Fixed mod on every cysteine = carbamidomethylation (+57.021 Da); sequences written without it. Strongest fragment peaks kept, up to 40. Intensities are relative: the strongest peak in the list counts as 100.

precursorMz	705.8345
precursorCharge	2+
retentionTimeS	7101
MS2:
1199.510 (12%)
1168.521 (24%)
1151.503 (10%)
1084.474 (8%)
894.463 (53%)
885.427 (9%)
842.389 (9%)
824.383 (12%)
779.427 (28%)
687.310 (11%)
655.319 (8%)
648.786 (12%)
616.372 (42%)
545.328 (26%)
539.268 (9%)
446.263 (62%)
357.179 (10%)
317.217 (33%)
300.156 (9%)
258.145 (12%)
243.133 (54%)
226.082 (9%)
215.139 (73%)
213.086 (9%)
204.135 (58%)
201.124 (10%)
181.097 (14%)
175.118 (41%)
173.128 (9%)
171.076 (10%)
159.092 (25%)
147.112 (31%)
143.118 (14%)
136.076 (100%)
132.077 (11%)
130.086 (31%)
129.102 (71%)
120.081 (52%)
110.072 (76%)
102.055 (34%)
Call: LENCN(+0.98)YAVELGK
Probability correct: 50%
Could also be: IENCN(+0.98)YAVELGK [50%]
Precursor neutral mass: 1409.654 Da
Annotation under the best match: 102.055 -> immonium E, 129.102 -> y1-18, 130.086 -> y1-17, 136.076 -> immonium Y, 147.112 -> y1, 204.135 -> y2, 215.139 -> a2, 243.133 -> b2, 300.156 -> internal AVE, 317.217 -> y3, 357.179 -> b3, 446.263 -> y4, 545.328 -> y5, 616.372 -> y6, 779.427 -> y7, 894.463 -> y8, 1151.503 -> y10-17, 1168.521 -> y10

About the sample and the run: The sample material stems from Homo sapiens. Experimental condition: material: formalin-fixed paraffin-embedded tumor tissue; clinical group: diffuse large B-cell lymphoma; mixed: patient tumor and super-SILAC cell line standard; extract: tryptic peptides, strong anion exchange fractionation. The peptides come from proteins digested with trypsin. Fragmentation type: HCD.